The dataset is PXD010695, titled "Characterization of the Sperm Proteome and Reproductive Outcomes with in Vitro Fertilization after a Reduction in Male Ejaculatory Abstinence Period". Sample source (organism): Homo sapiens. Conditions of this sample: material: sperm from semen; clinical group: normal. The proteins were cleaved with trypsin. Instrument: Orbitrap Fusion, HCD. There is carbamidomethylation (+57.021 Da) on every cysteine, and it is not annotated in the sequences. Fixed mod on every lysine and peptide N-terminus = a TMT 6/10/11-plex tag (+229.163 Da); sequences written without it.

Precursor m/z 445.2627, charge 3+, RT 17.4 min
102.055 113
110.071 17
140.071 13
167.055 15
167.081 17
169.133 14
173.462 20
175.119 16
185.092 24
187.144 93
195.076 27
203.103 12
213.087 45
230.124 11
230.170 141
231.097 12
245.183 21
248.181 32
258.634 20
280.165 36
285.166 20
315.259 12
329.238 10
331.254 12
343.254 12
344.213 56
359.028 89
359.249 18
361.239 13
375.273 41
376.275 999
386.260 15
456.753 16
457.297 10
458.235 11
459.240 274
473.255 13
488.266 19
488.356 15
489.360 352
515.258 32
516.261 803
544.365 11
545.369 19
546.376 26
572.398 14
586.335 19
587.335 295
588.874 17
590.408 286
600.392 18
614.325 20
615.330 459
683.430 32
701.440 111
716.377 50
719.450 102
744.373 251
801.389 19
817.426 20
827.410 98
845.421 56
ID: NDGVETIK, 0.99
Modifications: only the fixed ones; Explained intensity: 84%; Bonds covered: 7 of 7; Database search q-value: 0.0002; From protein: Mitochondria-eating protein (SPATA18, Q8TC71); Position in protein: 68-75; Organism: Homo sapiens; Measured neutral mass: 1332.766 Da
Matched peaks: 376.275: y1, 489.360: y2, 245.183: y2 2+, 590.408: y3, 719.450: y4, 344.213: b1, 459.240: b2, 516.261: b3, 615.330: b4, 744.373: b5, 845.421: b6, 359.249: y1-NH3, 572.398: y3-H2O, 701.440: y4-H2O, 827.410: b6-H2O, 488.266: a3, 587.335: a4, 716.377: a5, 817.426: a6, 203.103: internal ET-CO, 213.087: internal ET-H2O, 231.097: internal ET, 102.055: imm(E), 230.170: tag ion